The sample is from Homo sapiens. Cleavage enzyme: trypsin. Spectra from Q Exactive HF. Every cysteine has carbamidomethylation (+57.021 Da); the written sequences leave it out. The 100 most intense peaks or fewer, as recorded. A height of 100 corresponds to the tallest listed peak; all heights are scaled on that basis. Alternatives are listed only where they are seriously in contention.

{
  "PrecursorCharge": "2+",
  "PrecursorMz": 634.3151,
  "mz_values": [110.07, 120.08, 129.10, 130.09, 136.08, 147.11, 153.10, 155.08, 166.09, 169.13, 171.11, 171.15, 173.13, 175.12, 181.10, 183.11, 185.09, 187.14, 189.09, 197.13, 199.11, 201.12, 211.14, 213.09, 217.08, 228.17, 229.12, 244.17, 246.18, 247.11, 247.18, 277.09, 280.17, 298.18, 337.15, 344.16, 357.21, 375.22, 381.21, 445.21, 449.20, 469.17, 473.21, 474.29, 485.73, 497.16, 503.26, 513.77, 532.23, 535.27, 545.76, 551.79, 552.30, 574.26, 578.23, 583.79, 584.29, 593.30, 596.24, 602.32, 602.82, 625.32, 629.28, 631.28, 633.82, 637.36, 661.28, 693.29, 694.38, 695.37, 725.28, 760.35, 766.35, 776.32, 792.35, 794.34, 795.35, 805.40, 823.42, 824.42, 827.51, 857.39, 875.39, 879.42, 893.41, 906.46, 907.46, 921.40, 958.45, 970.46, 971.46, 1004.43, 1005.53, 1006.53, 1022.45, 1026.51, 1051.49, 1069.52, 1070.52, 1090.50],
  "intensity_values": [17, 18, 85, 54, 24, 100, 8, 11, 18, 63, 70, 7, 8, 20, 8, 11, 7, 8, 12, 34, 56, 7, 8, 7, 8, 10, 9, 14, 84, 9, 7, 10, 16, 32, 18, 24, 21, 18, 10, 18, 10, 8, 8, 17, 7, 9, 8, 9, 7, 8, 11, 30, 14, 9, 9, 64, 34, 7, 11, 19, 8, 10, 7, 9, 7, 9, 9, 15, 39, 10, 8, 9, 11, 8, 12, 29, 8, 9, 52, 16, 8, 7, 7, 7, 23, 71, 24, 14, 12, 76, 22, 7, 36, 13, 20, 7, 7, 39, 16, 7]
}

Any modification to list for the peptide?
Yes, it is modified: oxidation on M4.

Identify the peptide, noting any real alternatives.
TPVM(+15.99)EGYVEVK 99%

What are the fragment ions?
147.11 y1, 246.18 y2, 375.22 y3, 474.29 y4, 637.36 y5, 694.38 y6, 823.42 y7, 970.46 y8, 485.73 y8²⁺, 1069.52 y9, 535.27 y9²⁺, 583.79 y10²⁺, 199.11 b2, 298.18 b3, 445.21 b4, 574.26 b5, 631.28 b6, 794.34 b7, 893.41 b8, 1022.45 b9, 129.10 y1-H2O, 130.09 y1-NH3, 228.17 y2-H2O, 357.21 y3-H2O, 805.40 y7-H2O, 906.46 y8-CH4SO, 1005.53 y9-CH4SO, 551.79 y10-CH4SO²⁺, 181.10 b2-H2O, 280.17 b3-H2O, 381.21 b4-CH4SO, 776.32 b7-H2O, 875.39 b8-H2O, 958.45 b9-CH4SO, 1004.43 b9-H2O, 171.11 a2, 766.35 a7, 602.32 prec-CH4SO²⁺, 625.32 prec-H2O²⁺, 169.13 PV-CO internal, 197.13 PV internal, 201.12 VE-CO internal, 229.12 VE internal, 247.11 VM(+15.99) internal, 277.09 M(+15.99)E internal, 344.16 PVM(+15.99) internal, 449.20 EGYV internal, 473.21 PVM(+15.99)E internal, 136.08 Imm-Y, 247.18 y2 M+1, 552.30 y10-CH4SO²⁺ M+1, 584.29 y10²⁺ M+1, 602.82 prec-CH4SO²⁺ M+1, 795.35 b7 M+1, 824.42 y7 M+1, 907.46 y8-CH4SO M+1, 971.46 y8 M+1, 1006.53 y9-CH4SO M+1, 1070.52 y9 M+1

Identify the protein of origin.
Lysyl oxidase homolog 2 (LOXL2, Q9Y4K0), residues 199 to 209.

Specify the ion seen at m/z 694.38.
The m/z 694.38 peak is y6, meaning the last 6 residues (GYVEVK), charge 1+.

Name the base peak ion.
mz=147.11; ion=y1; description=the last residue (K), charge 1+

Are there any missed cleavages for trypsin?
Count: 0.